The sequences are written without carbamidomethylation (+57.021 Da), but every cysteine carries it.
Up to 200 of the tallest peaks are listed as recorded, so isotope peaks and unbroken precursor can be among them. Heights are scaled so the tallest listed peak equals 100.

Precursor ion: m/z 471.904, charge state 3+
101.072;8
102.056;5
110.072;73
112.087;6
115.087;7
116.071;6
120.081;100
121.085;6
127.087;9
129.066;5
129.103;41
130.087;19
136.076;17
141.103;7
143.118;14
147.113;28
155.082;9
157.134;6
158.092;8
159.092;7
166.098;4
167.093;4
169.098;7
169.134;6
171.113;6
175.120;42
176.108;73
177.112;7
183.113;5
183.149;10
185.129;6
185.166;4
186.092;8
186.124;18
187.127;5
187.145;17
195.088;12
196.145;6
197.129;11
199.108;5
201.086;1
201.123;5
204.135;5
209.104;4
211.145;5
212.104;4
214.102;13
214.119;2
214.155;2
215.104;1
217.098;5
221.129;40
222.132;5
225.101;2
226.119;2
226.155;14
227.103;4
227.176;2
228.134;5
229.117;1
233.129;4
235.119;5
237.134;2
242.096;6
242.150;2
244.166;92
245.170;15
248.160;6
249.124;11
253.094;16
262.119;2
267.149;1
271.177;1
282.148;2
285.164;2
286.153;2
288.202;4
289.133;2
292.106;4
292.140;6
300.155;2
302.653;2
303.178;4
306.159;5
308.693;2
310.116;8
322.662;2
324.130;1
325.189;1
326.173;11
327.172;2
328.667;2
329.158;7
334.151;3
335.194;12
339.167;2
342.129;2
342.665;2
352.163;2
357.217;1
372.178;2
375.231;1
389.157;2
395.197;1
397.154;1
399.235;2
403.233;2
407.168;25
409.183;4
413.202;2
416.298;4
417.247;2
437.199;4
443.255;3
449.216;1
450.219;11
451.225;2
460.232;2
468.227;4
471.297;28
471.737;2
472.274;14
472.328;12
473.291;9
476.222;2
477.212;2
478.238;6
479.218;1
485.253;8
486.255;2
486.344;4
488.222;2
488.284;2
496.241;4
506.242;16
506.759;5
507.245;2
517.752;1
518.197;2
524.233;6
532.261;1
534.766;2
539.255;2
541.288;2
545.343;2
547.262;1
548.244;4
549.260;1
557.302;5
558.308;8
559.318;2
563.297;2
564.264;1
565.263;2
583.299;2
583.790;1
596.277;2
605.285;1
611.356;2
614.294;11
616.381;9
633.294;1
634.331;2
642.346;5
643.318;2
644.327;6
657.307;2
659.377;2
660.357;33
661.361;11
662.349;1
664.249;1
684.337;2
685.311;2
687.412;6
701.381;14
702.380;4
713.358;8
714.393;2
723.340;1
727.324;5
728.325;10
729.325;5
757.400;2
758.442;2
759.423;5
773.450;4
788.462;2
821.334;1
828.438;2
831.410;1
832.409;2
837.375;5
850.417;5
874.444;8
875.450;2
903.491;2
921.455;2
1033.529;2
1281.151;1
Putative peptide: FTPGHDVPIDSTK (very strong)
Elemental formula: C63H96N16O21; Matched intensity: 34%; Source protein: alpha-1,3-glucan synthase (NCU08132, Q7S4J9); Location: 737-749; Residues whose order the peaks leave open: F1-T2, G4-H5
Peak identities: 110.072 = H immonium; 116.071 = y2-NH3 2+; 120.081 = F immonium; 121.085 = F immonium M+1; 129.103 = y1-H2O; 130.087 = y1-NH3; 147.113 = y1; 159.092 = y3-H2O 2+; 217.098 = y4-NH3 2+; 221.129 = a2; 222.132 = a2 M+1; 248.160 = y2; 249.124 = b2; 292.140 = internal PGH; 310.116 = internal GHD; 326.173 = internal PID; 335.194 = y3; 352.163 = internal HDV; 407.168 = internal PGHD; 409.183 = internal GHDV; 413.202 = internal PIDS; 449.216 = internal HDVP; 450.219 = y4; 451.225 = y4 M+1; 534.766 = y10 2+; 563.297 = y5; 583.299 = y11 2+; 642.346 = y6-H2O; 660.357 = y6; 661.361 = y6 M+1; 759.423 = y7; 874.444 = y8; 875.450 = y8 M+1

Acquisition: Organism: Neurospora crassa. Sample details: strain: FGSC 2489; genotype: wild type; medium: Vogel's salts, pre-grown on 2% sucrose; treatment: D-xylose; dose: 2 mM; time: 2 minute. Cleaved with trypsin. The instrument was Q Exactive.